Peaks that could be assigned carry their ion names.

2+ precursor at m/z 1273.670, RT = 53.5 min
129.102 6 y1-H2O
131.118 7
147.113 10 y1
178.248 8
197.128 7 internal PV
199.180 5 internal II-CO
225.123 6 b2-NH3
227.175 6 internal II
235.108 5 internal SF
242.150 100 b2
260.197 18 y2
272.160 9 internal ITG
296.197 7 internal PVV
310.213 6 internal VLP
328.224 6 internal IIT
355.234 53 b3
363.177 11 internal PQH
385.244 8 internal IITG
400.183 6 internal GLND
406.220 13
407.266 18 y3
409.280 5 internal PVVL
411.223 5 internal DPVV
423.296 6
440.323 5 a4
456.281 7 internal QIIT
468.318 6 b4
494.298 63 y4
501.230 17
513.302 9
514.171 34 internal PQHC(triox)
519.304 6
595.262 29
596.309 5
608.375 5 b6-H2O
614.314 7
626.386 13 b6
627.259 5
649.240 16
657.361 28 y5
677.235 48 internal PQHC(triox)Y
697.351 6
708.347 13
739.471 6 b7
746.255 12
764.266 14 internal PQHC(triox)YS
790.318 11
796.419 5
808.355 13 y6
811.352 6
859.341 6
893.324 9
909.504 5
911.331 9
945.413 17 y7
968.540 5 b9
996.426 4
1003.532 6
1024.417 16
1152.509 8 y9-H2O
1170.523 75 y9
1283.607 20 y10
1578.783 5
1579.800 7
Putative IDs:
  LQIITGLNDPVVLPQHC(triox)YSFLK 90%
Modifications: trioxidation on C17
Molecular formula: C116H184N28O34S
Monoisotopic mass: 2545.3250 Da
Cleavages seen: 15 of 21
Observed mass: 2545.325 Da

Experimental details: Taxon: Prevotella intermedia ATCC 25611 = DSM 20706. Conditions of this sample: strain: ATCC 25611. Protease for the digest: trypsin. The experiment used Orbitrap Fusion Lumos as its mass spectrometer.